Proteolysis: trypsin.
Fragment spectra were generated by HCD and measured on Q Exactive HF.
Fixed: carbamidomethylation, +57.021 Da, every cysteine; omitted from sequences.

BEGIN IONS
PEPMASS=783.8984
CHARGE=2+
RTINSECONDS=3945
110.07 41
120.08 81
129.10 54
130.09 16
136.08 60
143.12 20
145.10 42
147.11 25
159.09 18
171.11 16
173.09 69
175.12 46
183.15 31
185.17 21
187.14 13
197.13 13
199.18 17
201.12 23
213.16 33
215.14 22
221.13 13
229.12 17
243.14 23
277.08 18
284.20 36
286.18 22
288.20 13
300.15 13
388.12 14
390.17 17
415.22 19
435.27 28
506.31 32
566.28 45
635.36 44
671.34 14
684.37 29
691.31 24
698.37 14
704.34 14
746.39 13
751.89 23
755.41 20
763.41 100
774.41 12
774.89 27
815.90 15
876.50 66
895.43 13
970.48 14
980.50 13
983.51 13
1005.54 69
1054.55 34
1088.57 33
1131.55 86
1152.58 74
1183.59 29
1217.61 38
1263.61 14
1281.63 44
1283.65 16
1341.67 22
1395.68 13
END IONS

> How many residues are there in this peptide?
13 residues in total.

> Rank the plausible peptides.
TALEM(ox)EIQEAFLR [99%]

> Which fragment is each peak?
imm(F): 120.08
a2: 145.10
b2: 173.09
y1: 175.12
int(LE-CO): 215.14
int(LE): 243.14
int(EM(ox)): 277.08
b3: 286.18
y2: 288.20
int(LEM(ox)): 390.17
b4: 415.22
y3: 435.27
y4: 506.31
y5: 635.36
b6: 691.31
y6-NH3: 746.39
y6: 763.41
precursor-H2O++: 774.89
y7: 876.50
y8: 1005.54
y9: 1152.58
y10-H2O: 1263.61
y10: 1281.63

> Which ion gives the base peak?
Peak at m/z 763.41, assigned y6: the last 6 residues (QEAFLR), charge 1+.

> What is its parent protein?
DENN domain-containing protein 4C (dennd4c, A0A8D3BB91), residues 624 to 636; it is shared, with other genes numbering 2.